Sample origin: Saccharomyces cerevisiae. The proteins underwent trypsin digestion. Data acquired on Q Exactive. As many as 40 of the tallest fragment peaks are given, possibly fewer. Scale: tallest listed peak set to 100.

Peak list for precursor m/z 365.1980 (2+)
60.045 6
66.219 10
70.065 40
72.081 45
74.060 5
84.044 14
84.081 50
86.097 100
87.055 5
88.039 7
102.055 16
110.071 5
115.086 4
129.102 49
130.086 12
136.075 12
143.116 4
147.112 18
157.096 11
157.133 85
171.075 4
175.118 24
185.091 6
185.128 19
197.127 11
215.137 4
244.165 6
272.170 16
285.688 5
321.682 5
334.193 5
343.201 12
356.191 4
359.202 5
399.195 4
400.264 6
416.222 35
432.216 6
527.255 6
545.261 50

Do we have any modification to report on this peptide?
None to report.

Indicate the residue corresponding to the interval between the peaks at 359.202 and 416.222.
The gap equals 57.020 and corresponds to glycine (G), which has a residue mass of 57.021.

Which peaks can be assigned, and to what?
175.118	y1 +R
359.202	y3 +PS
416.222	y4 +G
545.261	y5 +E
185.128	b2 +AI
399.195	y4-NH3
527.255	y5-H2O
157.133	a2
356.191	prec-H2O++
157.096	PS-CO internal
185.091	PS internal
60.045	imm S
70.065	imm P
84.044	imm E-H2O
86.097	imm L/I
102.055	imm E

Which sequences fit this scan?
#1 AIEGPSR [highly likely]

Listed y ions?
y1, y3, y4 and y5.

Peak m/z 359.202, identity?
m/z 359.202 is due to y3, that is, the last 3 residues (PSR), charge 1+.